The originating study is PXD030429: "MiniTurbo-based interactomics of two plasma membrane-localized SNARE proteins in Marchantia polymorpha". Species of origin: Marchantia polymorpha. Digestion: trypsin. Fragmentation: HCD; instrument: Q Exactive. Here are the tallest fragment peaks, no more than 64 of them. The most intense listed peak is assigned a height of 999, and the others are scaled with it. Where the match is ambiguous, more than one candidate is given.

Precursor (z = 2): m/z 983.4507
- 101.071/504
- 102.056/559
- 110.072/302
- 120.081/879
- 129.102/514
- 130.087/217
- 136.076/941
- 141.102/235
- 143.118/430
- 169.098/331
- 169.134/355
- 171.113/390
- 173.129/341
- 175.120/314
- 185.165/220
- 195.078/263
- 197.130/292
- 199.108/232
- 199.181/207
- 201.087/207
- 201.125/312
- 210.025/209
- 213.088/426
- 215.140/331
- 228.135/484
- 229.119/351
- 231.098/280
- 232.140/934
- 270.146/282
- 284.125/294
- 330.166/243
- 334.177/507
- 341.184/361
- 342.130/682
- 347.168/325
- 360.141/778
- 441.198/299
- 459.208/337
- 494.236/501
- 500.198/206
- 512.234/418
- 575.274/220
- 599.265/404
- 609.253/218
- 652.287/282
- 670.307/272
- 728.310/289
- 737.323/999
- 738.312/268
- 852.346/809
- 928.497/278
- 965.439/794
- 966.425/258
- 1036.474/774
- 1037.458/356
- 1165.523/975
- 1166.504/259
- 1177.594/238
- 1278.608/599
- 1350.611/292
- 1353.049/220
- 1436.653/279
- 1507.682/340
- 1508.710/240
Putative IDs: {"ETEVASAIEALDGADFDGR": "90%"}
Backbone bonds with an ion: 15 of 18
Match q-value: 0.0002
Protein match: RRM domain-containing protein (AXG93_3102s1600, A0A176W9H5)
Protein's organism: Marchantia polymorpha
Measured neutral mass: 1964.887 Da
Stretches of unproven order: E1-T2, S6-A7, G13-A14
Fragment matches:
- 101.071/504 (?)
- 102.056/559 (a1)
- 110.072/302 (?)
- 120.081/879 (immonium F)
- 129.102/514 (?)
- 130.087/217 (?)
- 136.076/941 (?)
- 141.102/235 (?)
- 143.118/430 (int. VA-28)
- 169.098/331 (?)
- 169.134/355 (?)
- 171.113/390 (int. VA)
- 173.129/341 (?)
- 175.120/314 (y1)
- 185.165/220 (?)
- 195.078/263 (?)
- 197.130/292 (?)
- 199.108/232 (?)
- 199.181/207 (?)
- 201.087/207 (int. EA)
- 201.125/312 (int. EV-28)
- 210.025/209 (?)
- 213.088/426 (b2-18)
- 215.140/331 (?)
- 228.135/484 (?)
- 229.119/351 (int. EV)
- 231.098/280 (b2)
- 232.140/934 (y2)
- 270.146/282 (?)
- 284.125/294 (?)
- 330.166/243 (int. TEV)
- 334.177/507 (?)
- 341.184/361 (?)
- 342.130/682 (b3-18)
- 347.168/325 (y3)
- 360.141/778 (b3)
- 441.198/299 (b4-18)
- 459.208/337 (b4)
- 494.236/501 (y4)
- 500.198/206 (?)
- 512.234/418 (b5-18)
- 575.274/220 (?)
- 599.265/404 (b6-18)
- 609.253/218 (y5)
- 652.287/282 (?)
- 670.307/272 (b7-18)
- 728.310/289 (?)
- 737.323/999 (y7)
- 738.312/268 (?)
- 852.346/809 (y8)
- 928.497/278 (?)
- 965.439/794 (y9)
- 966.425/258 (?)
- 1036.474/774 (y10)
- 1037.458/356 (?)
- 1165.523/975 (y11)
- 1166.504/259 (?)
- 1177.594/238 (?)
- 1278.608/599 (y12)
- 1350.611/292 (?)
- 1353.049/220 (?)
- 1436.653/279 (y14)
- 1507.682/340 (y15)
- 1508.710/240 (?)